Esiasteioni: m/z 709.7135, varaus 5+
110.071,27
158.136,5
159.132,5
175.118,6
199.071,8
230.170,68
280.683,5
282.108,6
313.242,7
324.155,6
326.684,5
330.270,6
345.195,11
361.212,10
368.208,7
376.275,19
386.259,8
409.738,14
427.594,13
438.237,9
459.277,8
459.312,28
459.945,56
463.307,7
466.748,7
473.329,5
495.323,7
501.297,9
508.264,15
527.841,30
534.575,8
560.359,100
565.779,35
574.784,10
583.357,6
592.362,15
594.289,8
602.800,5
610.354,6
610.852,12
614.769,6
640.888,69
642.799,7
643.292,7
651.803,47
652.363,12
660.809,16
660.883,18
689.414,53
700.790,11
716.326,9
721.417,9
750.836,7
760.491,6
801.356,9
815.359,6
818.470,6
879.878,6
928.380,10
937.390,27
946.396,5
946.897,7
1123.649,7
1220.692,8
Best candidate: [TMT6plex]-DRPHAS[Phospho]GT[Phospho]DGDES[Phospho]EEDPPEHK[TMT6plex]PSK[TMT6plex], probability 95%
Mods: a TMT 6/10/11-plex tag on the N-terminus, phosphorylation on S6, phosphorylation on T8, phosphorylation on S13, a TMT 6/10/11-plex tag on K21 and a TMT 6/10/11-plex tag on K24 | Molecular formula: C130[13C]12H224N36[15N]3O60P3 | Calculated monoisotopic mass: 3543.5202 Da | Matched intensity: 59% | Bond coverage: 11 of 23 | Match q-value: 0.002 | Source protein: Trimethylguanosine synthase (TGS1, Q96RS0) | Location: 400-423 | Measured neutral mass: 3543.531 Da
Assignments: 110.071 immonium H, 230.170 intact tag, 280.683 y3^2+, 324.155 internal PPE, 345.195 b1, 368.208 b4^2+, 376.275 y1, 427.594 y7^3+, 438.237 b6-H3PO4^2+, 459.312 y4^2+, 459.945 y8^3+, 463.307 y2, 466.748 b7-H3PO4^2+, 495.323 internal HK[TMT6plex], 501.297 b2, 527.841 y5^2+, 560.359 y3, 583.357 y6-H2O^2+, 592.362 y6^2+, 614.769 b9-H3PO4^2+, 640.888 y7^2+, 689.414 y8^2+, 700.790 b11-H3PO4^2+, 721.417 internal PEHK[TMT6plex], 818.470 internal PPEHK[TMT6plex]

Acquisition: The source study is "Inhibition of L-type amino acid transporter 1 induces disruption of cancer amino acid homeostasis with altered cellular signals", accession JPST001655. Organism of origin: Homo sapiens. Phosphoproteomics of three human biliary tract cancer cell lines treated briefly with the LAT1 inhibitor JPH203 versus untreated controls. Cells were treated for 15 or 30 minutes to find immediate phosphorylation signaling changes. Experimental condition: material: biliary tract cancer cells; strain: KKU-055; time: 30 min; extract: Fe(III)-IMAC phosphopeptide enrichment. The peptides result from digestion with trypsin. The instrument used was Q Exactive.